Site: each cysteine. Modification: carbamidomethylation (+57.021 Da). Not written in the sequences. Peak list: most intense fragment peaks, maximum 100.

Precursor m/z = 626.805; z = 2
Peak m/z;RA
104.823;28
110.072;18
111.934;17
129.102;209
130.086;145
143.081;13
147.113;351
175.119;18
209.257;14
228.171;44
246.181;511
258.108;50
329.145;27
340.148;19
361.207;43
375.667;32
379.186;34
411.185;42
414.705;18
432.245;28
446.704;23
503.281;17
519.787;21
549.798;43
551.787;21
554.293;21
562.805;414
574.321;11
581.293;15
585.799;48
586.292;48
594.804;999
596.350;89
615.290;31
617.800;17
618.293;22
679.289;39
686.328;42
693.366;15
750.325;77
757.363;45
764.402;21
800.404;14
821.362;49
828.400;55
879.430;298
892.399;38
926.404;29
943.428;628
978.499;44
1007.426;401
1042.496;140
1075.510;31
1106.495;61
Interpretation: RM[+15.9949]M[+15.9949]EVAAADVK
P(correct): 99%
Calculated mass: 1251.5951 Da; Bonds covered: 6 of 10; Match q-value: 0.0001; Species: Homo sapiens; Order taken from the database: R1-V5
Matched peaks:
  129.102 y1-18
  130.086 y1-17
  147.113 y1
  228.171 y2-18
  246.181 y2
  258.108 int. AAD
  329.145 int. AAAD
  340.148 b5^2
  361.207 y3
  375.667 b6^2
  411.185 b7^2
  432.245 y4
  446.704 b8^2
  503.281 y5
  574.321 y6
  594.804 precursor-64^2
  615.290 b5-64
  617.800 precursor-18^2
  618.293 precursor-17^2
  679.289 b5
  686.328 b6-64
  750.325 b6
  757.363 b7-64
  821.362 b7
  828.400 b8-64
  892.399 b8
  943.428 b9-64
  1007.426 b9
  1042.496 b10-64
  1106.495 b10

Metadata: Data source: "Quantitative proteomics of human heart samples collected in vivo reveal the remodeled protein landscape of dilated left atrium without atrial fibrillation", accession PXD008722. Organism(s): Homo sapiens. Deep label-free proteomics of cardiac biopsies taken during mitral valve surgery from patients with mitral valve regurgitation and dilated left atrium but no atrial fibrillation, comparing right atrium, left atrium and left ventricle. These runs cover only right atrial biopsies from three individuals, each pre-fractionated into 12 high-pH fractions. Sample details: material: right atrium biopsy; clinical group: mitral valve regurgitation; fraction: 12. Peptides were generated by digestion with trypsin. Fragmentation by HCD; spectra measured on Q Exactive.